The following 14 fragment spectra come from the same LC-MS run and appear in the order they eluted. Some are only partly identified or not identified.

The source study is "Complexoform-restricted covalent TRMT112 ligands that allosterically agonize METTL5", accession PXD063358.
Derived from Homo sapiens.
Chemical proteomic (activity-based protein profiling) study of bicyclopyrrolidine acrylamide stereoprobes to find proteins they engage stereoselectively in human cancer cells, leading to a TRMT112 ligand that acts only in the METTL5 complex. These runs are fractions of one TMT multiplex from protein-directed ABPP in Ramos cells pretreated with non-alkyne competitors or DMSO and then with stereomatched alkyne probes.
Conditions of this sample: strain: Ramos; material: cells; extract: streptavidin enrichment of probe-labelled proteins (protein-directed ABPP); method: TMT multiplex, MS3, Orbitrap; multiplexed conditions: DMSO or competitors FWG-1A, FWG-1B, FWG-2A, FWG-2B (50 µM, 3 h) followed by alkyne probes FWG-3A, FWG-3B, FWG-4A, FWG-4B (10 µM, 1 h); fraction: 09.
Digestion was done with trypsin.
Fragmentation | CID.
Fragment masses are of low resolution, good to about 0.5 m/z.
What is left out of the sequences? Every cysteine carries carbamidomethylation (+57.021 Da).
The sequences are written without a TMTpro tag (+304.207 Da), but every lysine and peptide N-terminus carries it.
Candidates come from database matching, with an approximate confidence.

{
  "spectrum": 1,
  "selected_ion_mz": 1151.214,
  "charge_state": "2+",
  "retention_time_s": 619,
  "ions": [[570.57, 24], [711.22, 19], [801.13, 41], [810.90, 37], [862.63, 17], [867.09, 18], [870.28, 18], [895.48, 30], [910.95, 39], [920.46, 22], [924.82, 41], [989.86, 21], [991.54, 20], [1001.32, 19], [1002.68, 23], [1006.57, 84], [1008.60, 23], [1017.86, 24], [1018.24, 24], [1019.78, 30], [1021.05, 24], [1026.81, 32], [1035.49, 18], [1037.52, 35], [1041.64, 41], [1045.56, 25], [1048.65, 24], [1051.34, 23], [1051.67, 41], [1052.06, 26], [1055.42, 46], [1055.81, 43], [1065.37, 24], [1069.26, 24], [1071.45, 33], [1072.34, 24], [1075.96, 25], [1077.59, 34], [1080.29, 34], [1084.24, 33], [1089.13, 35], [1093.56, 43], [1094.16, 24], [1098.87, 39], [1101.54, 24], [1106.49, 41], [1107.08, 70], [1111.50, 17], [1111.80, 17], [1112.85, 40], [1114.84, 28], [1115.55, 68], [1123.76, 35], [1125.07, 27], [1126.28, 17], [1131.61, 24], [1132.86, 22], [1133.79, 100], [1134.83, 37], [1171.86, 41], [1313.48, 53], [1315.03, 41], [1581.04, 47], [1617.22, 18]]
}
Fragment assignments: nothing assigned
Possible identities: not identified
Precursor neutral mass: 2300.413 Da

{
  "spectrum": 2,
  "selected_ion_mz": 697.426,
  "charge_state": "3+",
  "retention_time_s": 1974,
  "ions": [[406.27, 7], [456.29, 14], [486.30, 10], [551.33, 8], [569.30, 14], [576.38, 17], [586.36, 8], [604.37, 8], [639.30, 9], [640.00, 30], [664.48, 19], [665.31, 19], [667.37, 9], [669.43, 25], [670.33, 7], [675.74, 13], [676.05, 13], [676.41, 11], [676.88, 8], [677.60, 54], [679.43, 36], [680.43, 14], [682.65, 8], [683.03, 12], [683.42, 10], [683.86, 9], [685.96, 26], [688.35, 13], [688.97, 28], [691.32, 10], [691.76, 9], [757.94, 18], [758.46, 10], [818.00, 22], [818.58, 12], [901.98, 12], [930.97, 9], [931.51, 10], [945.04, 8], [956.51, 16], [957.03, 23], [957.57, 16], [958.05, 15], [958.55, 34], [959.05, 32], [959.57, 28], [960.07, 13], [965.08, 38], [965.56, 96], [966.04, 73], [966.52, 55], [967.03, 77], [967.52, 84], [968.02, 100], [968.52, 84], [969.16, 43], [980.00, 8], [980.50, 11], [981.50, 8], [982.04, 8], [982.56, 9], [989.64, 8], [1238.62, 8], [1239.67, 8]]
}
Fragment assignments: nothing assigned
Possible identities: unassigned
Precursor neutral mass: 2089.256 Da

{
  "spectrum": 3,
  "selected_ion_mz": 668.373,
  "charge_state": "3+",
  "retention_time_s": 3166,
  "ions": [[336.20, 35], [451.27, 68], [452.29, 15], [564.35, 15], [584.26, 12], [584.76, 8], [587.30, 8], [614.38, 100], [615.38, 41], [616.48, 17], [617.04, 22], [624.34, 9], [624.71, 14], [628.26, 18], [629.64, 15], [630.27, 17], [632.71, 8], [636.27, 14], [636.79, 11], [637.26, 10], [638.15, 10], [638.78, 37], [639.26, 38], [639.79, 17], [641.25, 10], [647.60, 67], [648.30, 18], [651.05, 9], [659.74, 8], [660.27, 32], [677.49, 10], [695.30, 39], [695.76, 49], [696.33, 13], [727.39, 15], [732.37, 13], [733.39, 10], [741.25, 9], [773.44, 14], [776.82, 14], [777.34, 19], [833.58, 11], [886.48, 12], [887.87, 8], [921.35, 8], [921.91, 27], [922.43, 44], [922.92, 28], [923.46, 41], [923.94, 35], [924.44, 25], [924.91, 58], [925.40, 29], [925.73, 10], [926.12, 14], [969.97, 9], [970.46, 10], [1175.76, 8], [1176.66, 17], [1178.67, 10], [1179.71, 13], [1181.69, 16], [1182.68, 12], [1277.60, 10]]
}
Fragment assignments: nothing assigned
Possible identities: no reliable match
Precursor neutral mass: 2002.097 Da

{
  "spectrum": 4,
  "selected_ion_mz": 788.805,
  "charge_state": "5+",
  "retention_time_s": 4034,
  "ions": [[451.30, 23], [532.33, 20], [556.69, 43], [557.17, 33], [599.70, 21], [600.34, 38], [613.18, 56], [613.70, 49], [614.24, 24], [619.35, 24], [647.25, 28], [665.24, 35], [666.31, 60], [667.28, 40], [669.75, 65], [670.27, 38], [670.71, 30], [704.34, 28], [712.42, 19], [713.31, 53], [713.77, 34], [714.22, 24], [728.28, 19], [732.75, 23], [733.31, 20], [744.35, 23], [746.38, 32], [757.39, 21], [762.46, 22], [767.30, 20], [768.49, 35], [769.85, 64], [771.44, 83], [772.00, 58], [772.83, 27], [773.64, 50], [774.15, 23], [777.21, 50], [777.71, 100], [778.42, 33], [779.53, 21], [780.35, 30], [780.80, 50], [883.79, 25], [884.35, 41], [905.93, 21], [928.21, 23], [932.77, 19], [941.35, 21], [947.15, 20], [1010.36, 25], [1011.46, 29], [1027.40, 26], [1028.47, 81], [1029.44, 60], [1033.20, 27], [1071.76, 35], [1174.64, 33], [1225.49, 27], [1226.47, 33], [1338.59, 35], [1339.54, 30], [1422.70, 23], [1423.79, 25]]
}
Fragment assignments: nothing assigned
Possible identities: unassigned
Precursor neutral mass: 3938.989 Da

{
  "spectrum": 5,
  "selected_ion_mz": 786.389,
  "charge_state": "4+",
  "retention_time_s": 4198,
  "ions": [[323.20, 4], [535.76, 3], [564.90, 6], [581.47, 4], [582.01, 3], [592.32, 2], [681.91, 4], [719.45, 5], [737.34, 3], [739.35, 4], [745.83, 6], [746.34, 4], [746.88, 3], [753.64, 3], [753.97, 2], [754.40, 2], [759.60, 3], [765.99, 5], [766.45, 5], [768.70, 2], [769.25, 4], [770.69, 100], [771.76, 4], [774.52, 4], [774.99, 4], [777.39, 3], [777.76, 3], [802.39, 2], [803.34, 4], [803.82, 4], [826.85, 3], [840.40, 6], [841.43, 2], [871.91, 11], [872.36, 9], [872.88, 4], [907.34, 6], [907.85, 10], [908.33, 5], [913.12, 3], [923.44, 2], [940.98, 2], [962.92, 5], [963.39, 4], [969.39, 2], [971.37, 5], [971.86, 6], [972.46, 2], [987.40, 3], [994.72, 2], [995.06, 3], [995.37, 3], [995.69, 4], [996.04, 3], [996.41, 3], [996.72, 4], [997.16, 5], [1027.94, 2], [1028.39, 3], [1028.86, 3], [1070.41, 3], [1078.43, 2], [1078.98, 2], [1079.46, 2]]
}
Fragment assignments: nothing assigned
Possible identities: unidentified
Precursor neutral mass: 3141.527 Da

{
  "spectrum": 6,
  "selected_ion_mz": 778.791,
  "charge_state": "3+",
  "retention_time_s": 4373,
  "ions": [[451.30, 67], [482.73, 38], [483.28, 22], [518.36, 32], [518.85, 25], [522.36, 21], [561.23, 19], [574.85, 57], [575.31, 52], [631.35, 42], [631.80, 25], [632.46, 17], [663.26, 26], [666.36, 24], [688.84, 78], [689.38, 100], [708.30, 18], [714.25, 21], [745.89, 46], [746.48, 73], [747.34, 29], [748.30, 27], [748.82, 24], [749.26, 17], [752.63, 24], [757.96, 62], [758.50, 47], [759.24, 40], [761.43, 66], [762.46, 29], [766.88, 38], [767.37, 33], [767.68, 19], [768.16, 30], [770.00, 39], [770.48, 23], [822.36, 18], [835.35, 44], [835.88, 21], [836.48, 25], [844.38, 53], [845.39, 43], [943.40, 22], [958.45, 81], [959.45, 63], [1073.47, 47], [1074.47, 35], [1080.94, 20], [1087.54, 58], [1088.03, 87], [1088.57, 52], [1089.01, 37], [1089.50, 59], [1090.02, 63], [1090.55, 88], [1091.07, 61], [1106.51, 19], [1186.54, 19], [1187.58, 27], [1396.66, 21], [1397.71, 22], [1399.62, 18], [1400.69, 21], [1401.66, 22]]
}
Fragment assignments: nothing assigned
Possible identities: unidentified
Precursor neutral mass: 2333.351 Da

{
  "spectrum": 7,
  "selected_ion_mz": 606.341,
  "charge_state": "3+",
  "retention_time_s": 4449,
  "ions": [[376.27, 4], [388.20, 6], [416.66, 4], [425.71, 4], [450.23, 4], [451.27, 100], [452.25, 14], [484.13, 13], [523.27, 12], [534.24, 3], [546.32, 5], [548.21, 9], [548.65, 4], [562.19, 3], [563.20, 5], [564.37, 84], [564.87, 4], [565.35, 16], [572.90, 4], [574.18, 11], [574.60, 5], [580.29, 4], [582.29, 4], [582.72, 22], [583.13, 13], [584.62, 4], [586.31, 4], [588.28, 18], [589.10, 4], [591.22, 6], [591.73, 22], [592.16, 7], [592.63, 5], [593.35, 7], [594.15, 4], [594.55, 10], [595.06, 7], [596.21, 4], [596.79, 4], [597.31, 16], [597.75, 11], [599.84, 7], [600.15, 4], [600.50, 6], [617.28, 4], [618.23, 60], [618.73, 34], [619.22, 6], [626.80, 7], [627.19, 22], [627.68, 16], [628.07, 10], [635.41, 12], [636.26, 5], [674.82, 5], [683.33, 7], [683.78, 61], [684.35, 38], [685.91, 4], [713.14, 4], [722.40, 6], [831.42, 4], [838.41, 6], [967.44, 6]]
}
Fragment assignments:
ion	m/z
y1	451.27
y2	564.37
y3	635.41
y4	722.40
b1	376.27
b2	523.27
b5	838.41
b6	967.44
b6^2+	484.13
b7^2+	548.21
b8^2+	591.73
b9^2+	627.19
b10^2+	683.78
b8-H2O^2+	582.72
b9-H2O^2+	618.23
y1 isotope	452.25
y3 isotope	636.26
Possible identities:
1. AFPSMEQSALK (99%)
Elemental formula: C69[13C]14H135N15[15N]4O23S | Matched intensity: 55% | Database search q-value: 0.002 | Source protein: Nuclear GTPase SLIP-GC (NUGGC, Q68CJ6) | Location: 38-48 | Precursor neutral mass: 1816.001 Da

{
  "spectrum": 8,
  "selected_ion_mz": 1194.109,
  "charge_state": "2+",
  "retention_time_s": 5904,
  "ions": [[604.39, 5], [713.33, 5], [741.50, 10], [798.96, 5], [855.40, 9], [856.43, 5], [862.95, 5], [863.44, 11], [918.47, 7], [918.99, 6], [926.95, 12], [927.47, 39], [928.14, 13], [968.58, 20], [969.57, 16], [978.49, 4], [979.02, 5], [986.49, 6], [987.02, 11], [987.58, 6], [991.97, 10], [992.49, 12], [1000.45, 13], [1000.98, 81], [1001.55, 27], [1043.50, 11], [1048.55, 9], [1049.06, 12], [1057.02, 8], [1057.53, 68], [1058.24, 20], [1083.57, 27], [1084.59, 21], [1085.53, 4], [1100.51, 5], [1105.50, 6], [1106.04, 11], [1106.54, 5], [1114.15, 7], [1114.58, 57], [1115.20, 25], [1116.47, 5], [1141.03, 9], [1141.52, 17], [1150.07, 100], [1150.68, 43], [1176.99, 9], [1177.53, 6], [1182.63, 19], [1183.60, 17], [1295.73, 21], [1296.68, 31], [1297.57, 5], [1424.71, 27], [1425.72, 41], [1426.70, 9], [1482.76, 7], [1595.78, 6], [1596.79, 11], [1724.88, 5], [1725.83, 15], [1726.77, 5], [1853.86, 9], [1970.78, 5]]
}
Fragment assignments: nothing assigned
Possible identities: no reliable match
Precursor neutral mass: 2386.203 Da

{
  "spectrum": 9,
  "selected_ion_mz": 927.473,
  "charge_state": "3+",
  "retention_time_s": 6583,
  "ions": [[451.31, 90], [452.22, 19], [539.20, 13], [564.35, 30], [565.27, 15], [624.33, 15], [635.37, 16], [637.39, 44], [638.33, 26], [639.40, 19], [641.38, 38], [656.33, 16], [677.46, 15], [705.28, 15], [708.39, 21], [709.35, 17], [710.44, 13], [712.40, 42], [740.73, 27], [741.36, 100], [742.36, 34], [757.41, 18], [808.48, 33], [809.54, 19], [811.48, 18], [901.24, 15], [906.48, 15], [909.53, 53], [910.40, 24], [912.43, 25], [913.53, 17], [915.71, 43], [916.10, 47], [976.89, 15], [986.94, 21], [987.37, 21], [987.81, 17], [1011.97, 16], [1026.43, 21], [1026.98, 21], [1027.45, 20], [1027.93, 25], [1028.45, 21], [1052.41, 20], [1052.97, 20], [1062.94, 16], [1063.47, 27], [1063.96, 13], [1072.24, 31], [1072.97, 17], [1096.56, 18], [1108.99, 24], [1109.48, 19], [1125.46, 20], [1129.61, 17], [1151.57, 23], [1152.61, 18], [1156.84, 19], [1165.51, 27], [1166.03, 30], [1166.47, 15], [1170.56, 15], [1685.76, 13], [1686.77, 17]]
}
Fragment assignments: nothing assigned
Possible identities: not identified
Precursor neutral mass: 2779.397 Da

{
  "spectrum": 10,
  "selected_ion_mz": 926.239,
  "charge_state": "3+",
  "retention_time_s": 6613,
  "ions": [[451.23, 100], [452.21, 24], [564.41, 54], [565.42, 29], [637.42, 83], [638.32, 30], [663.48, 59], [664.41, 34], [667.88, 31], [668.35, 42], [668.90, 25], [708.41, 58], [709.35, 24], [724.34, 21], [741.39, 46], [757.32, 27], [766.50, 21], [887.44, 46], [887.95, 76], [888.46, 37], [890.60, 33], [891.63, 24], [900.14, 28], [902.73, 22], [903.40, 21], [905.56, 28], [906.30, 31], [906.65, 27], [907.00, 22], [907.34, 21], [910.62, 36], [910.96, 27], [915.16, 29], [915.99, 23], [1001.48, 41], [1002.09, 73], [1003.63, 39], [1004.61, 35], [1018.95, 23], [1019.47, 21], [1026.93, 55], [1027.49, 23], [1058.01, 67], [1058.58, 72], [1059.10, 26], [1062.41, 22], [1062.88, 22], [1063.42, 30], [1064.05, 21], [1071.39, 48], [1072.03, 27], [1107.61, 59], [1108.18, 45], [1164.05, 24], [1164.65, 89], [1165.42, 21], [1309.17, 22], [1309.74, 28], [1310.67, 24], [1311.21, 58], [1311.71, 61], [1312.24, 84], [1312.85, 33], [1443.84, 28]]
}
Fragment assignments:
ion	m/z
y1	451.23
y2	564.41
y3	663.48
y5	890.60
y6	1003.63
b6^2+	667.88
b10^2+	887.95
b12^2+	1001.48
b13^2+	1058.01
b14^2+	1107.61
b15^2+	1164.05
y1 isotope	452.21
y3 isotope	664.41
y5 isotope	891.63
Possible identities:
1. LQLNEKPVQDLNIVLK (80%)
Precursor neutral mass: 2775.695 Da

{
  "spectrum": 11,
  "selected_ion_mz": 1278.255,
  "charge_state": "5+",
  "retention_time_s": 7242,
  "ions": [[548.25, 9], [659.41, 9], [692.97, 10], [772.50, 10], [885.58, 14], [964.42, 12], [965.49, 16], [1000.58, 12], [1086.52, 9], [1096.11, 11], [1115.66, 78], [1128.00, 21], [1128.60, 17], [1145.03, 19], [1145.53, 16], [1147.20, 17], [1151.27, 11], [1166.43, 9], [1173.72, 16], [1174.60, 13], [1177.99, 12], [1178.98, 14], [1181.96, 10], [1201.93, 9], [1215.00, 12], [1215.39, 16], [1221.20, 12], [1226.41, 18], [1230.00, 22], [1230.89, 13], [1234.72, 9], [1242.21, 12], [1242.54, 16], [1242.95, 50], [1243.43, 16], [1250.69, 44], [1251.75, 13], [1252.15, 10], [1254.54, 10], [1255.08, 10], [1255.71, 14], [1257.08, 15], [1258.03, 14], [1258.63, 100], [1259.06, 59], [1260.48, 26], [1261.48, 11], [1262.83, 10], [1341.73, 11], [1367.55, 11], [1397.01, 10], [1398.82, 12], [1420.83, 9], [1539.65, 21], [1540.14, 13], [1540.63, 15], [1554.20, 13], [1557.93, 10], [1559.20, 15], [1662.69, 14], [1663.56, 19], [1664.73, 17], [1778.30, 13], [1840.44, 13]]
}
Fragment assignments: nothing assigned
Possible identities: no reliable match
Precursor neutral mass: 6386.239 Da

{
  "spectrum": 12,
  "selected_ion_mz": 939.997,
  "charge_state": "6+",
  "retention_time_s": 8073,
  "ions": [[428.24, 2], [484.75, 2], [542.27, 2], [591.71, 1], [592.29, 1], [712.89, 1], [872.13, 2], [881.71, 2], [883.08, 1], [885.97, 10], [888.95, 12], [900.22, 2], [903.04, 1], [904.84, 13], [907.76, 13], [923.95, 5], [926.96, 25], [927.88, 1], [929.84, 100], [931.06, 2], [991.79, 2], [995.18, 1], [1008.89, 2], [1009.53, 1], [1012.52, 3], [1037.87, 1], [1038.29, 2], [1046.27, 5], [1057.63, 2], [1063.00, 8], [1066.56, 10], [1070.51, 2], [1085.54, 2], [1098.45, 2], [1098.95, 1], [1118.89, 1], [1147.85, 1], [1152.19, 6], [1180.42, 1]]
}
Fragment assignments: nothing assigned
Possible identities: no reliable match
Precursor neutral mass: 5633.938 Da

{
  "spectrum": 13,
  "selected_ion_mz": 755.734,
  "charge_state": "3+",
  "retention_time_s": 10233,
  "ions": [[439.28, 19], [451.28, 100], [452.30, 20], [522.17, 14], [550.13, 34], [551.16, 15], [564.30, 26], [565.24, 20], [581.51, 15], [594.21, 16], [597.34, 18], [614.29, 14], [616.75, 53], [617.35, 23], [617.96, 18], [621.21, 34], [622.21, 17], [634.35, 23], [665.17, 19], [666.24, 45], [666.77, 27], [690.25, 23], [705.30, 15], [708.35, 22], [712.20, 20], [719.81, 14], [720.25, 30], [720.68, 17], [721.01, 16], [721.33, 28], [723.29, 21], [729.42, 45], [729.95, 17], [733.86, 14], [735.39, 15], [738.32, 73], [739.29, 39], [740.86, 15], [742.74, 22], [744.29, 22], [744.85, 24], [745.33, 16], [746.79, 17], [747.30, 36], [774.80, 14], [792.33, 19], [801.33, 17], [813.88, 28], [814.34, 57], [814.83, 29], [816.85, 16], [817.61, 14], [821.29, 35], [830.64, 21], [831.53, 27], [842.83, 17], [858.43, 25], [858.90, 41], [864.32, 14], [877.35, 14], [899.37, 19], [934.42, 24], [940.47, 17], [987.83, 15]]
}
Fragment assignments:
ion	m/z
y4	550.13
y5	621.21
y6	720.25
y7	821.29
y8	934.42
b2	564.30
b5	877.35
b9^2+	616.75
b10^2+	666.24
b14^2+	858.90
b4-NH3	747.30
y4 isotope	551.16
y5 isotope	622.21
Possible identities:
1. QMAEIAVNAVLTVADMER (85%)
Elemental formula: C90[13C]7H166N24[15N]2O31S2 | Matched intensity: 25% | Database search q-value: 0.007 | Source protein: T-complex protein 1 subunit epsilon (CCT5, P48643) | Location: 184-201 | Precursor neutral mass: 2264.180 Da

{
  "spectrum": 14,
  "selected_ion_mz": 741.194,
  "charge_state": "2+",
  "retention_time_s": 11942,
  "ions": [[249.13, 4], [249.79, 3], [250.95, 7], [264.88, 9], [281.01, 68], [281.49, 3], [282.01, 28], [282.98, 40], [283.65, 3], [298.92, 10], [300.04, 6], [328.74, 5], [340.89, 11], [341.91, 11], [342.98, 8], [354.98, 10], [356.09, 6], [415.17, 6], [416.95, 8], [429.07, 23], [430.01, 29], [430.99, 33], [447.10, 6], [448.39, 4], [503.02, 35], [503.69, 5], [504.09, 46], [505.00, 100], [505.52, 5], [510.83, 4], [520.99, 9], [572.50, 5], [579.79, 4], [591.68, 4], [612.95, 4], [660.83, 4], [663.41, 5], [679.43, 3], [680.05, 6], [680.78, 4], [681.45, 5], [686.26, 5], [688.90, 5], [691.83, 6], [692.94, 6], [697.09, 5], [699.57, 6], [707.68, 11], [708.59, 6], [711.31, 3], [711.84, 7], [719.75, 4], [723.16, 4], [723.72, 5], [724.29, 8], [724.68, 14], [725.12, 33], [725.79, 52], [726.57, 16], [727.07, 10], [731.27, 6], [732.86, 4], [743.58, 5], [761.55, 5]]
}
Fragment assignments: nothing assigned
Possible identities: unidentified
Precursor neutral mass: 1480.373 Da